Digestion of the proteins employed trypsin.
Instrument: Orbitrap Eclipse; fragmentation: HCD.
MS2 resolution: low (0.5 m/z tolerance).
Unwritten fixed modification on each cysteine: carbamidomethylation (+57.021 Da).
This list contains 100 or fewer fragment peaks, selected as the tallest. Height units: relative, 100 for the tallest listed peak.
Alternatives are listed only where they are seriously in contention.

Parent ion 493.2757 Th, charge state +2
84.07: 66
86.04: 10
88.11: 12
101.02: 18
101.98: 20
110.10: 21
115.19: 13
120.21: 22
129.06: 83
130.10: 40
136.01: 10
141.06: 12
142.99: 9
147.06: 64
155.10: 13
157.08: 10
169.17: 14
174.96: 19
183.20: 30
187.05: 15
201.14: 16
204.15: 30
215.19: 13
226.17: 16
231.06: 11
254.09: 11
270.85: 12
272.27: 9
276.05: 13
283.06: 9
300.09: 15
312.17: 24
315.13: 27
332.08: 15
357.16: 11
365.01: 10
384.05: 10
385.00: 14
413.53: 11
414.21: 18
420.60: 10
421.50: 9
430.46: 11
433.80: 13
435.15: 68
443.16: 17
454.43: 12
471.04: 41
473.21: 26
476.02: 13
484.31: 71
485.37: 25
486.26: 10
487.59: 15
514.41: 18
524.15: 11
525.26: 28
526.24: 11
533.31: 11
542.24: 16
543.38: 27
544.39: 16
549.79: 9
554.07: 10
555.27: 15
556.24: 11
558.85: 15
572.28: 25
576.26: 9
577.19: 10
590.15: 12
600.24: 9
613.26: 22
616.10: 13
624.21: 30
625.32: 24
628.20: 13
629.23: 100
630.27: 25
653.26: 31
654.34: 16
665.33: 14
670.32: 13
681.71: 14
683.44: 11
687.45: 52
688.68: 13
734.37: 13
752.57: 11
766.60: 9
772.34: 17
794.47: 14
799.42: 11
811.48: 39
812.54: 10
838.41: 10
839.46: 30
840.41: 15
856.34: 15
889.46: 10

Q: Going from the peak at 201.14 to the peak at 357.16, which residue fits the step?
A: It works out to 156.02, which fits arginine (R) (residue mass 156.10).

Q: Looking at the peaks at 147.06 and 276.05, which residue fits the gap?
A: The match is glutamate (E): gap 128.99, residue mass 129.04.

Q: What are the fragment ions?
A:
  86.04 imm. L/I
  129.06 y1-H2O
  147.06 y1
  201.14 b2
  276.05 y2
  357.16 b3
  414.21 b4
  484.31 prec-H2O^2+
  555.27 y5-NH3
  572.28 y5
  613.26 b6
  629.23 y6
  630.27 y6 13C
  839.46 b8
  840.41 b8 13C

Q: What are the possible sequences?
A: SLRGAQPEK
Assignment confidence: very high

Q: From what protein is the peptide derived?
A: Isoform 2 of E3 ubiquitin-protein ligase ZNRF1 (ZNRF1, Q8ND25-2), residues 179 to 187.

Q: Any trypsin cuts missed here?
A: Yes, 1: after R3.